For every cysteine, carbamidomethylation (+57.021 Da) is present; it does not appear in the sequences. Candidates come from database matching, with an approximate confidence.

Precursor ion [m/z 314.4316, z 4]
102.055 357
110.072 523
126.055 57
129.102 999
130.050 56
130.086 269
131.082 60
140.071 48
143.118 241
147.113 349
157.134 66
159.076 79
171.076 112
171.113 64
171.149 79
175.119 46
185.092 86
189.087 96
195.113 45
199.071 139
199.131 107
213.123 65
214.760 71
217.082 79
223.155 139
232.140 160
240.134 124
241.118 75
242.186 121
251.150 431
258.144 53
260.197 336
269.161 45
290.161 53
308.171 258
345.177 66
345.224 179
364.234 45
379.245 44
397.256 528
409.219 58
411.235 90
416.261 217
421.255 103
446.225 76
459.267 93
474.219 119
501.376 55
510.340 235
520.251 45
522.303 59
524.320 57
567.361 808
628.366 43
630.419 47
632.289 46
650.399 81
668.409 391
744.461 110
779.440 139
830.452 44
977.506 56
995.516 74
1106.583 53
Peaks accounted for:
- 147.113: y1
- 260.197: y2
- 397.256: y3
- 199.131: y3^2+
- 510.340: y4
- 567.361: y5
- 668.409: y6
- 242.186: b2
- 995.516: b9
- 129.102: y1-H2O
- 130.086: y1-NH3
- 379.245: y3-H2O
- 650.399: y6-H2O
- 779.440: y7-H2O
- 977.506: b9-H2O
- 131.082: int TG-CO
- 143.118: int GL-CO
- 159.076: int TG
- 171.113: int GL
- 189.087: int ES-CO
- 199.071: int ES-H2O
- 217.082: int ES
- 223.155: int LH-CO
- 240.134: int KE-H2O
- 251.150: int LH
- 258.144: int KE
- 308.171: int GLH
- 345.177: int KES
- 364.234: int LHL
- 409.219: int TGLH
- 421.255: int GLHL
- 474.219: int KESE
- 102.055: imm. E
- 110.072: imm. H
Possible peptides:
1. LKESETGLHLK 0.99
Modifications: none
Molecular formula: C55H95N15O18
Mass error: -0.5 ppm
Backbone bonds with an ion: 7 of 10
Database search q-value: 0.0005
Residues the ladder does not order: L1-K2, E3-E5

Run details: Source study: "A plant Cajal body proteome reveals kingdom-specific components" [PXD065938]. Species of origin: Nicotiana benthamiana. The sample: material: leaf; extract: streptavidin-enriched biotinylated proteins; treatment: biotin labelling; method: Q Exactive HF, top7; pooled peak list. Enzyme used for proteolysis: trypsin. Processing: isotope clusters collapsed and converted to charge 1; other peaks left as measured.